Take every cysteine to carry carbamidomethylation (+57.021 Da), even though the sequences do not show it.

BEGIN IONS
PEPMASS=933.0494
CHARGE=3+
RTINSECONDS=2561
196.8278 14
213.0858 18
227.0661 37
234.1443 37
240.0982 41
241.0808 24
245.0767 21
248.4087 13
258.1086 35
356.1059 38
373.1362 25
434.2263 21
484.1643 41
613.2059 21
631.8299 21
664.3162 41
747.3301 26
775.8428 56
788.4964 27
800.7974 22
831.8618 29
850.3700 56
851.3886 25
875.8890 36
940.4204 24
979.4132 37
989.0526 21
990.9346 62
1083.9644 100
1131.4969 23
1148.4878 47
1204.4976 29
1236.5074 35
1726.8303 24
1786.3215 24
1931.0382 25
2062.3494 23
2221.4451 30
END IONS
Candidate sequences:
1. EDEQEGETEAEGKEEQEGETEAESK - 0.99
Chemical formula: C109H169N29O57
Monoisotopic mass: 2796.1217 Da
Precursor error: +1.7 ppm
Intensity explained: 70%
Species: Mus musculus
Measured neutral mass: 2796.126 Da
Stretches of unproven order: E1-D2, E3-Q4, G6-E7, A10-E11, K13-E14, E15-Q16, G18-E19, T20-E21, A22-E23, S24-K25
Annotation: {"y2": 234.1443, "y4": 434.2263, "y6": 664.3162, "y8": 850.3700, "y9": 979.4132, "y11": 1236.5074, "y13^2+": 747.3301, "y14^2+": 775.8428, "y16^2+": 875.8890, "y17^2+": 940.4204, "y18^2+": 990.9346, "y20^2+": 1083.9644, "y21^2+": 1148.4878, "b2": 245.0767, "y15-NH3^2+": 831.8618, "b2-H2O": 227.0661, "b3-H2O": 356.1059, "b4-H2O": 484.1643, "b5-H2O": 613.2059, "internal-EQ-H2O": 240.0982, "internal-EQ": 258.1086, "internal-DEQ": 373.1362}

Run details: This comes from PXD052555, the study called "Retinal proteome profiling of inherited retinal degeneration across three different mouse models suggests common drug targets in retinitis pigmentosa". organism=Mus musculus. Frozen retinas ground in liquid nitrogen, lysed in SDC buffer, reduced with TCEP, alkylated with chloroacetamide, digested with Lys-C and trypsin, desalted on C18; label-free DDA LC-MS/MS on Q Exactive, MaxQuant/MaxLFQ quantification. The proteins were cleaved with trypsin. Spectra from Q Exactive, fragmentation method HCD.